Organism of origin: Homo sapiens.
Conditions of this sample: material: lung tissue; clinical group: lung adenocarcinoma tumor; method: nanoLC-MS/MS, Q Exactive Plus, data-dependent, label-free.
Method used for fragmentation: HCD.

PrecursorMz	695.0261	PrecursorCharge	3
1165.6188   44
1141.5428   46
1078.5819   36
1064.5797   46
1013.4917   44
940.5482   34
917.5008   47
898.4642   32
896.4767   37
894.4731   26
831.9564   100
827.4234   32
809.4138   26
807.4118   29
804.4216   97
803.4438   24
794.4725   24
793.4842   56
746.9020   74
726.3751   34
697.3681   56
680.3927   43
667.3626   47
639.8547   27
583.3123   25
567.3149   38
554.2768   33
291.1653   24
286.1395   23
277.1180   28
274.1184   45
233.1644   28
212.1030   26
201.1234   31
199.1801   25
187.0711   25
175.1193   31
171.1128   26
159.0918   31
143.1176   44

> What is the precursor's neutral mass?
In daltons, 2082.056, from (m/z − 1.00728) × 3.

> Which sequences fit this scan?
GSFEGLVN[+0.9840]LTFIHLQHNR - confident

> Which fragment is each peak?
143.1176 [int GL-CO]; 171.1128 [int GL]; 175.1193 [y1]; 187.0711 [int EG]; 274.1184 [b3-H2O]; 277.1180 [int FE]; 554.2768 [y4]; 583.3123 [y9^2+]; 639.8547 [y10^2+]; 667.3626 [y5]; 697.3681 [y11^2+]; 746.9020 [y12^2+]; 803.4438 [y13^2+]; 804.4216 [y6]; 831.9564 [y14^2+]; 896.4767 [y15^2+]; 917.5008 [y7]; 1064.5797 [y8]; 1165.6188 [y9]

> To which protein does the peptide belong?
Lumican (LUM, P51884), residues 153 to 170.

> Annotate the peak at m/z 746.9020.
The signal at m/z 746.9020 corresponds to y12^2+, namely the last 12 residues (VNLTFIHLQHNR), charge 2+.

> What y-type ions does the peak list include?
y1, y4, y5, y6, y7, y8, y9, y10, y11, y12, y13, y14 and y15.

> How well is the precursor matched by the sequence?
The expected m/z is 695.0288, making the error -3.9 ppm.